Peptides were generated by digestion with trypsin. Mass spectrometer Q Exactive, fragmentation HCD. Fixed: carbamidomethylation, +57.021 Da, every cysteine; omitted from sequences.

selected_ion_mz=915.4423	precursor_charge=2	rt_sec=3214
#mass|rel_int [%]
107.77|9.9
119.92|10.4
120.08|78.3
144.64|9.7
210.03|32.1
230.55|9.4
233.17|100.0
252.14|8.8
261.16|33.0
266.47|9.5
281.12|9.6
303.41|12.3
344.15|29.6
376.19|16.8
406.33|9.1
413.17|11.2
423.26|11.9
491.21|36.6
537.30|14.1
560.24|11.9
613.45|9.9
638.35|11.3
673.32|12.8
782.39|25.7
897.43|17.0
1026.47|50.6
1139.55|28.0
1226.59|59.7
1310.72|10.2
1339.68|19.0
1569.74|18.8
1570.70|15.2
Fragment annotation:
423.26,y3
537.30,y4
638.35,y5
782.39,y7
897.43,y8
1026.47,y9
1139.55,y10
1226.59,y11
1339.68,y12
1569.74,y14
261.16,b2
376.19,b3
491.21,b4
673.32,b6-H2O
233.17,a2
344.15,IDD internal
120.08,immonium F
Ranked matches:
- FIDDLSIEDGSTNLYK, probability 99%
Calculated mass: 1828.8731 Da; Precursor mass error: -1.7 ppm; Precursor neutral mass: 1828.870 Da; Order not shown by the fragments: F1-I2, G10-S11, L14-K16